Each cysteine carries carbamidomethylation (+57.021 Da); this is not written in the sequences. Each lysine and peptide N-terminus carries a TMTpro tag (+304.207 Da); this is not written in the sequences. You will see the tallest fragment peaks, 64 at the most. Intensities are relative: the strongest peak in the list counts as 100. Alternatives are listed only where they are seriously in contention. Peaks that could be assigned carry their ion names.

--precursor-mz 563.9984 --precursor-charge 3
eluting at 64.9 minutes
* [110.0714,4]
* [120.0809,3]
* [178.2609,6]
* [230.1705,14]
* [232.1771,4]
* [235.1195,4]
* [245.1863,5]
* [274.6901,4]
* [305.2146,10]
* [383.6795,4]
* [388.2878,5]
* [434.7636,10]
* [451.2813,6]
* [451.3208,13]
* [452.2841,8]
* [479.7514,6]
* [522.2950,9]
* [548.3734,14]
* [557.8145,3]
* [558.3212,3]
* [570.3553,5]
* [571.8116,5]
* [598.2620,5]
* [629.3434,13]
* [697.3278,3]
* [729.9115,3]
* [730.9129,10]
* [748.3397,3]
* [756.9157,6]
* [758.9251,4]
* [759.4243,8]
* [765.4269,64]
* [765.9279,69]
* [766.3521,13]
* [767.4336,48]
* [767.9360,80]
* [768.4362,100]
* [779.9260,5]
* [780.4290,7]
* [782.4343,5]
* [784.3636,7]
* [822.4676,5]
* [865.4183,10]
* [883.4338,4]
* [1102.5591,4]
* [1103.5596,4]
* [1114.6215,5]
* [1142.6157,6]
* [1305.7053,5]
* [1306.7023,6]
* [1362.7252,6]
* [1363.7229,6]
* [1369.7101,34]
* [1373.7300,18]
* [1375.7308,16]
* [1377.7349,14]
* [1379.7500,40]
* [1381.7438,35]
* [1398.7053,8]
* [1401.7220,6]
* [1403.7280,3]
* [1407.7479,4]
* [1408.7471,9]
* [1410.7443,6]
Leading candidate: unidentified
Observed mass: 1688.973 Da

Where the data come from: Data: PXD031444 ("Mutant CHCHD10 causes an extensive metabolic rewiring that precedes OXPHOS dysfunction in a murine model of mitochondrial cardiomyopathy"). The sample was prepared from Mus musculus. Sample conditions: material: heart. Peptides were produced with trypsin as the protease. Fragmentation was carried out by HCD, with Orbitrap Fusion Lumos as the instrument.